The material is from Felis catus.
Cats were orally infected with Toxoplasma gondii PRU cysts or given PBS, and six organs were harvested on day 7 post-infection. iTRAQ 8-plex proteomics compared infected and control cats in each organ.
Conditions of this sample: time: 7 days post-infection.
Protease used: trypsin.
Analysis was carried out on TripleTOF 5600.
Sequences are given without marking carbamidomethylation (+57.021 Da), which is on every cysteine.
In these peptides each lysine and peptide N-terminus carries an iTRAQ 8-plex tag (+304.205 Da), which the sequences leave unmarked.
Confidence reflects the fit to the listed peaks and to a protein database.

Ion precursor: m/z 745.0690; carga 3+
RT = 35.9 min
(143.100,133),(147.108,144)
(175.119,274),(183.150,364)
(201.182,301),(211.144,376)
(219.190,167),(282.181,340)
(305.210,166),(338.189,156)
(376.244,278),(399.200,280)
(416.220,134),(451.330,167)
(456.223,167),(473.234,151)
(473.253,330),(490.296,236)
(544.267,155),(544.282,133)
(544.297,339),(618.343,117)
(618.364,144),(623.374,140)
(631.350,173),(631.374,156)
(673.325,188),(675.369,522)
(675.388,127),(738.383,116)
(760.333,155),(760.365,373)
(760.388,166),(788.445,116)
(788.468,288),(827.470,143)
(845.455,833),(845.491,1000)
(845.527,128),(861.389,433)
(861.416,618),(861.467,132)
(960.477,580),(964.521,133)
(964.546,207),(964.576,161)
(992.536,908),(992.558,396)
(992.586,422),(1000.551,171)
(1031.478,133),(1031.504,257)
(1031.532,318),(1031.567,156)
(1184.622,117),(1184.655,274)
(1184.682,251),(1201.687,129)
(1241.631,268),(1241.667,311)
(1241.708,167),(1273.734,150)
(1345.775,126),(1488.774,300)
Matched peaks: [(175.119, "y1"), (416.220, "y4"), (473.253, "y5"), (544.282, "y6"), (673.325, "y7"), (760.365, "y8"), (861.416, "y9"), (960.477, "y10"), (1031.504, "y11"), (1241.631, "y13"), (376.244, "b1"), (490.296, "b2"), (618.343, "b3"), (675.369, "b4"), (788.468, "b5"), (845.491, "b6"), (992.536, "b7"), (1273.734, "b10"), (399.200, "y4-NH3"), (456.223, "y5-NH3"), (827.470, "b6-H2O"), (1184.682, "b9-H2O"), (964.546, "a7"), (183.150, "int PL-CO"), (211.144, "int PL"), (282.181, "int PLA")]
Candidate sequences:
#1 ANQGLGFPLAVTSEAGPGSR (confidence 99%)
Modifications: only the fixed ones | Calculated monoisotopic mass: 2232.1805 Da | Error: +2.1 ppm | Share of listed intensity explained: 52% | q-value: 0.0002 | Species: Felis catus | Observed mass: 2232.185 Da